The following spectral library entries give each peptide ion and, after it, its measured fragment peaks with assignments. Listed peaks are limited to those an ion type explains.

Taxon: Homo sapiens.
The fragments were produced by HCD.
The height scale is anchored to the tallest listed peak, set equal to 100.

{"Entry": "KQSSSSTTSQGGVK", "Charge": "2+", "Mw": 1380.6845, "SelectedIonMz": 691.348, "MZ": [101.0709, 101.1075, 129.1020, 130.0862, 147.1123, 216.0977, 239.1493, 240.1331, 243.1069, 246.1803, 257.1597, 303.2022, 327.1659, 344.1918, 360.2231, 471.2552, 488.2788, 575.3138, 605.2904, 609.7861, 618.2944, 676.3626, 682.3422, 682.8382, 777.4095, 864.4364, 951.4705, 1038.5024, 1107.5168, 1108.5233, 1125.5338, 1136.5115, 1235.5868, 1236.5688, 1253.5908], "RelativeIntensity": [12, 7, 100, 10, 23, 5, 23, 27, 1, 5, 16, 7, 4, 5, 18, 2, 2, 14, 2, 1, 11, 12, 10, 15, 10, 12, 10, 17, 4, 4, 66, 5, 8, 16, 15], "assignment": ["imm. Q", "a1", "y1-H2O", "y1-NH3", "y1", "internal QS", "b2-H2O", "b2-NH3", "internal QGG", "y2", "b2", "y3", "b3-NH3", "b3", "y4", "y5-NH3", "y5", "y6", "b6", "b13-NH3++", "b13++", "y7", "prec-H2O++", "prec-NH3++", "y8", "y9", "y10", "y11", "y12-H2O", "a12", "y12", "b12", "b13", "y13-NH3", "y13"]}
How sure: secure, 99%